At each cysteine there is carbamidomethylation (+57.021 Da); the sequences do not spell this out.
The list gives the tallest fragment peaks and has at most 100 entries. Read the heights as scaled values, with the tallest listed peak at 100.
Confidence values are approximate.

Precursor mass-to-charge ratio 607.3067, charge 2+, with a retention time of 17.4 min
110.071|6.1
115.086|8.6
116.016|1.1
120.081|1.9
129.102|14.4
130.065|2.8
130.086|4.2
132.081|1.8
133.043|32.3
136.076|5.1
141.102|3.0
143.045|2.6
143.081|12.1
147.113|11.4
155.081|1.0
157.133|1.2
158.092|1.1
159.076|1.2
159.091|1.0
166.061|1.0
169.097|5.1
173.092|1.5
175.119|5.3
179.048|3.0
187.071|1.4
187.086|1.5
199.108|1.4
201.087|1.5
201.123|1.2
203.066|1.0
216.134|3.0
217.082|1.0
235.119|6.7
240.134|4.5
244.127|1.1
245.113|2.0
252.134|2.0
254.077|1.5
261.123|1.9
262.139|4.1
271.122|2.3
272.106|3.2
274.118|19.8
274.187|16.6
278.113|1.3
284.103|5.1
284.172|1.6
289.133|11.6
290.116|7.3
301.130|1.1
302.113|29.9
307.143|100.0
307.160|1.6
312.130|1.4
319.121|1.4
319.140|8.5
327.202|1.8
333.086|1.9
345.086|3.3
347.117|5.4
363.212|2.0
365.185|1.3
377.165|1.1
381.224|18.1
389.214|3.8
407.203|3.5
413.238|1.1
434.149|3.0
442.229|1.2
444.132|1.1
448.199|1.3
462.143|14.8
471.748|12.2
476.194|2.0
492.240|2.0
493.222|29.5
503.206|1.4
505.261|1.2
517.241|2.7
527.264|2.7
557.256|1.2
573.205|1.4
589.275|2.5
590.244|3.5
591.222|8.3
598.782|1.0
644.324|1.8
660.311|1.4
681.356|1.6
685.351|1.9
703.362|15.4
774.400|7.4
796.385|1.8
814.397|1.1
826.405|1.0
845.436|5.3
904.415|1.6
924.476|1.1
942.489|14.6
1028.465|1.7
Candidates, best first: {"AAEPAAPTKDDK": 0.99}
Mods: none
Intensity explained: 21%
Termini: one end was not made by the enzyme
Peak identities: a2 = 115.086 | y1-H2O = 129.102 | y1-NH3 = 130.086 | b2 = 143.081 | y1 = 147.113 | a3 = 244.127 | y2-NH3 = 245.113 | y2 = 262.139 | y3 = 377.165 | y9++ = 471.748 | y4 = 505.261 | y10-H2O++ = 527.264 | y6-H2O = 685.351 | y6 = 703.362 | y7 = 774.400 | y8 = 845.436 | y9-H2O = 924.476 | y9 = 942.489

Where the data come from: Organism of origin: Bos taurus. Conditions of this sample: material: rod outer segment membranes. The digestion used trypsin. Fragmentation was carried out by HCD, with Orbitrap Exploris 480 as the instrument.